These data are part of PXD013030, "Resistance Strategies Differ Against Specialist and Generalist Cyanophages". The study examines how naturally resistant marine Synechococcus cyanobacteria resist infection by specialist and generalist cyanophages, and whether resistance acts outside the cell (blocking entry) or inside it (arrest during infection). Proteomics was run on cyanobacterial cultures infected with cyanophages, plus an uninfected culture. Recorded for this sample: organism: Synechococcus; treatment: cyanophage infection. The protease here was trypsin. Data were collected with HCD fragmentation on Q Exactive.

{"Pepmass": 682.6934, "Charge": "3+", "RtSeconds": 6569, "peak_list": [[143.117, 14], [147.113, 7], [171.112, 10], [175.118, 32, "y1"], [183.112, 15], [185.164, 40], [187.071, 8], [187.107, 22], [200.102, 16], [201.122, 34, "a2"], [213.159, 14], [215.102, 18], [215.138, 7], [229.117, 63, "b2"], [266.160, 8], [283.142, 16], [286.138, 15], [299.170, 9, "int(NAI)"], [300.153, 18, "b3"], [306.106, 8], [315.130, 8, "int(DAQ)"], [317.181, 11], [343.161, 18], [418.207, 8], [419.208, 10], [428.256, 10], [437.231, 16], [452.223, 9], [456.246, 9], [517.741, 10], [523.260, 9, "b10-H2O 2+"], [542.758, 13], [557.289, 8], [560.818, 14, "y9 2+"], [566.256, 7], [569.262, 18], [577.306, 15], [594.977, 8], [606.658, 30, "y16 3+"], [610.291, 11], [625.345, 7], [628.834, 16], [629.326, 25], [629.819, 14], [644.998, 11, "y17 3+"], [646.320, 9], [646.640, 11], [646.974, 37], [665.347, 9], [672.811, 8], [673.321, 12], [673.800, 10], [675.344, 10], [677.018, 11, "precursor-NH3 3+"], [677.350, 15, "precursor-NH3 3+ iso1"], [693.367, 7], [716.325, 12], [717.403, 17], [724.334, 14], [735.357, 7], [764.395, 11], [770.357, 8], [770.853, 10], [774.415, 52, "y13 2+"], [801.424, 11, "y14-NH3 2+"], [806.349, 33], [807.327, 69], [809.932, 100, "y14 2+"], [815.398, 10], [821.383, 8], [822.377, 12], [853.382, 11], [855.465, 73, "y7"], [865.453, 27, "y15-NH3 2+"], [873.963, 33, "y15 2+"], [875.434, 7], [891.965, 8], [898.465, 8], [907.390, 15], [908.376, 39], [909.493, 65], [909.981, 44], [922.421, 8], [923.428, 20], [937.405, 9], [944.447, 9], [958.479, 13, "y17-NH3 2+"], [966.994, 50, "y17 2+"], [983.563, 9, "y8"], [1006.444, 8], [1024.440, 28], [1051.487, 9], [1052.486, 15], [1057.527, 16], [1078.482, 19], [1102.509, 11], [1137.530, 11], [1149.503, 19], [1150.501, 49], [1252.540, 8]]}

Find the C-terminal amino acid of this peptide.
The residue is arginine (R).

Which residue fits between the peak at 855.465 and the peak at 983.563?
Observed difference: 128.098. Matching residue: lysine (K). Residue mass: 128.095.

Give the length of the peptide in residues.
The peptide is 18 residues long.

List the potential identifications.
LDAQANAIEHKPLNENLR
Estimated confidence: 99%